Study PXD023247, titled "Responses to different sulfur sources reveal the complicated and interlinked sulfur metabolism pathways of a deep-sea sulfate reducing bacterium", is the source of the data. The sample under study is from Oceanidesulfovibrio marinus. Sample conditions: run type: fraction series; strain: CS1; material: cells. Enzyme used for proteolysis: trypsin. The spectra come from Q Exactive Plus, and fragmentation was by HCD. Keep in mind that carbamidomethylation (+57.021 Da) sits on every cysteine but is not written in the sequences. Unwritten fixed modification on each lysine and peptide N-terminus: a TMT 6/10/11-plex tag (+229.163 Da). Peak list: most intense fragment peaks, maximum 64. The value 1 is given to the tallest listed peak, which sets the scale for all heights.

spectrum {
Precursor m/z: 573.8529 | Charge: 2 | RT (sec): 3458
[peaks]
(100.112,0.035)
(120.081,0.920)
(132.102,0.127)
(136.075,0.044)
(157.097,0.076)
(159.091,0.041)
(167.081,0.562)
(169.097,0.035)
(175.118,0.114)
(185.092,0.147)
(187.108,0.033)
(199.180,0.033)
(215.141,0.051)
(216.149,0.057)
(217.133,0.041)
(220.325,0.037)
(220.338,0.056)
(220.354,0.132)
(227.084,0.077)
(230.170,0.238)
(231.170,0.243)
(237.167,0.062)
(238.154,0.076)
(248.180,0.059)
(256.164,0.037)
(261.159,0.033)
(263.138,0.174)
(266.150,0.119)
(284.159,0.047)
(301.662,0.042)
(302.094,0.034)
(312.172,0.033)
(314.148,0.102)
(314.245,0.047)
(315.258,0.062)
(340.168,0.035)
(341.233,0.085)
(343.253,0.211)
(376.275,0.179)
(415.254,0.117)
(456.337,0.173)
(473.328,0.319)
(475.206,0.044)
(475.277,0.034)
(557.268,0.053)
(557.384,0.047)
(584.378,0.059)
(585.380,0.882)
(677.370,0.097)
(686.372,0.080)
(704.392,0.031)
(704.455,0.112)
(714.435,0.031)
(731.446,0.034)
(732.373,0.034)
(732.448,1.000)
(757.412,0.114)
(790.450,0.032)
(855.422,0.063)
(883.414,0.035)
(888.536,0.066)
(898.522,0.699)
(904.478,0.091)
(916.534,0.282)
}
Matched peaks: 132.102 (y1 +L), 231.170 (y2 +V), 415.254 (y4 +PS), 343.253 (b1 +L), 456.337 (b2 +L), 585.380 (b3 +E), 732.448 (b4 +F), 916.534 (b6 +PS), 714.435 (b4-H2O), 898.522 (b6-H2O), 315.258 (a1), 557.384 (a3), 704.455 (a4), 888.536 (a6), 157.097 (internal PS-CO), 167.081 (internal PS-H2O), 169.097 (internal SV-H2O), 185.092 (internal PS), 187.108 (internal SV), 266.150 (internal PSV-H2O), 284.159 (internal PSV), 120.081 (immonium F), 230.170 (whole tag)
Top candidate: LLEFPSVL
Conf.: 0.98
Modifications: only the fixed ones; Theoretical neutral mass: 1145.6899 Da; Precursor mass error: +1.2 ppm; Bonds covered: 6 of 7; Order not shown by the fragments: P5-S6